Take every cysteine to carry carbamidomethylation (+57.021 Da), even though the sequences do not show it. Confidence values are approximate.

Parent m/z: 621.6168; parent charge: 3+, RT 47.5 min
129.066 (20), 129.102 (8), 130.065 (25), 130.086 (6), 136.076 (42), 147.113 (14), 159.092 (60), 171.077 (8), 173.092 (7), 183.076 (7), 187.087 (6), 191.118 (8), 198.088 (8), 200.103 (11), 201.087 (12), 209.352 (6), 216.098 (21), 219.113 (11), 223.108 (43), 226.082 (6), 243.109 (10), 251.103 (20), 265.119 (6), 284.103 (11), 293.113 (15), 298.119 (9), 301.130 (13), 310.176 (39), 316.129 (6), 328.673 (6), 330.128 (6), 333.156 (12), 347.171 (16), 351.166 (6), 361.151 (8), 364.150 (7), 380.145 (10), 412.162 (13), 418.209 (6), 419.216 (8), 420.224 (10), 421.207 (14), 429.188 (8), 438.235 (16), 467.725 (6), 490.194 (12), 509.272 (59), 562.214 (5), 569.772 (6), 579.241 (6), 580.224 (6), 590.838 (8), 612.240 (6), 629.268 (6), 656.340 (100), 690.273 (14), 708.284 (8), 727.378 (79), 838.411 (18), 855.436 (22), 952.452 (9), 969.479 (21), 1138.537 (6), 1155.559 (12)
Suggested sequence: GASYEAEWNQAFAQYK (firm, 99%)
Modified residues: none
Monoisotopic mass: 1861.8271 Da
Error: +0.8 ppm
Matched intensity: 86%
Bonds covered: 12 of 15
Taxon: Synechocystis sp.
Precursor neutral mass: 1861.829 Da
Peaks accounted for: b(2)+ 129.066, y(1)-H2O+ 129.102, y(1)-NH3+ 130.086, immonium Y 136.076, y(1)+ 147.113, immonium W 159.092, int. EA-CO 173.092, int. EA-H2O 183.076, int. AF-CO 191.118, b(3)-H2O+ 198.088, int. QA 200.103, int. EA 201.087, b(3)+ 216.098, int. AF 219.113, int. SY-CO 223.108, int. NQ 243.109, int. SY 251.103, int. YE-CO 265.119, int. YE 293.113, int. EW-H2O 298.119, int. WN 301.130, y(2)+ 310.176, int. EW 316.129, y(5)++ 328.673, int. EAE 330.128, int. QAF 347.171, b(4)-H2O+ 361.151, int. YEA 364.150, int. SYE 380.145, int. QAFA 418.209, y(3)-H2O+ 420.224, y(3)-NH3+ 421.207, int. WNQ 429.188, y(3)+ 438.235, b(5)-H2O+ 490.194, y(4)+ 509.272, y(9)-NH3++ 569.772, b(6)+ 579.241, y(5)+ 656.340, b(7)-H2O+ 690.273, b(7)+ 708.284, y(6)+ 727.378, y(7)-NH3+ 838.411, y(7)+ 855.436, y(8)-NH3+ 952.452, y(8)+ 969.479, y(9)-NH3+ 1138.537, y(9)+ 1155.559

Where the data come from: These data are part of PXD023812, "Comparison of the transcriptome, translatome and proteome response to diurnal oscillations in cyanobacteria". The analysed material came from Synechocystis sp. PCC 6803 substr. GT-I. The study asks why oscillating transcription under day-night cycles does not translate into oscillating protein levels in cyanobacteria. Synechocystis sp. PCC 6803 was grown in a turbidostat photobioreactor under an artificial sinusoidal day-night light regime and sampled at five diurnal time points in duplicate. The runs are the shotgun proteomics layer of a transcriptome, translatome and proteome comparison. Recorded for this sample: strain: PCC 6803 substrain GT-I; material: cells; medium: BG-11; setting: turbidostat photobioreactor, artificial day-night light regime, 7% CO2. Proteolysis was carried out with trypsin. Spectra were recorded on Q Exactive HF using HCD fragmentation.